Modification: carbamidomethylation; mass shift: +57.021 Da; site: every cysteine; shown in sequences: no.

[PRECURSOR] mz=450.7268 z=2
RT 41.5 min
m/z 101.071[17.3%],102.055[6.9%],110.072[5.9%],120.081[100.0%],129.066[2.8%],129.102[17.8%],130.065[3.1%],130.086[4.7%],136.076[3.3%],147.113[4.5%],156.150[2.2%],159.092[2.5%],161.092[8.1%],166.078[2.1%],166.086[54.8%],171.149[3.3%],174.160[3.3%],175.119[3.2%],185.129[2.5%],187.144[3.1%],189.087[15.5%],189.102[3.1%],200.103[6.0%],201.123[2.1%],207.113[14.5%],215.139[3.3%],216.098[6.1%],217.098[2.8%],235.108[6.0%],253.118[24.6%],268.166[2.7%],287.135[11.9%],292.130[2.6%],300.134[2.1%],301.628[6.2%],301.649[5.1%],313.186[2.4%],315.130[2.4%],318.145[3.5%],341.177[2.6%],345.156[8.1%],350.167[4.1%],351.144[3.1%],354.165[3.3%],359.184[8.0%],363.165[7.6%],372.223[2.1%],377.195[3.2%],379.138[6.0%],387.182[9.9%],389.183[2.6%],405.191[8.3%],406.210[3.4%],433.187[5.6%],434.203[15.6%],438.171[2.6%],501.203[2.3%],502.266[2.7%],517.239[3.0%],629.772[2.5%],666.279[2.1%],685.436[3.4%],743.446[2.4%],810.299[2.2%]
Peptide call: FSQAITSF
ID confidence: very high
Elemental formula: C42H61N9O13; Theoretical neutral mass: 899.4389 Da; Explained intensity: 65%; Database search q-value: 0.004; Termini: one end was not made by the enzyme; Order not shown by the fragments: F1-S2
Identified fragments:
mz,ion
120.081,immonium F
166.086,y1
253.118,y2
101.071,immonium Q
434.203,b4
189.087,int. TS
207.113,a2
287.135,int. SQA
161.092,int. TS-CO
345.156,b3-H2O
363.165,b3
216.098,int. SQ
200.103,int. QA
235.108,b2
406.210,a4
215.139,int. IT
354.165,y3
187.144,int. IT-CO
217.098,b2-H2O
185.129,int. AI
313.186,int. QAI

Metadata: The sample derives from Xenopus laevis. Stage NF60 calvaria cleaned with collagenase/trypsin and dried, chondroitinase-treated, then extracted sequentially with 4 M guanidine (E1) and 0.5 M EDTA (E2). SP3 cleanup and trypsin digestion, reversed-phase nanoLC on UltiMate 3000 with Q Exactive HF-X, HCD. Digestion of the proteins employed trypsin. MS instrument: Q Exactive HF-X | fragmentation: HCD.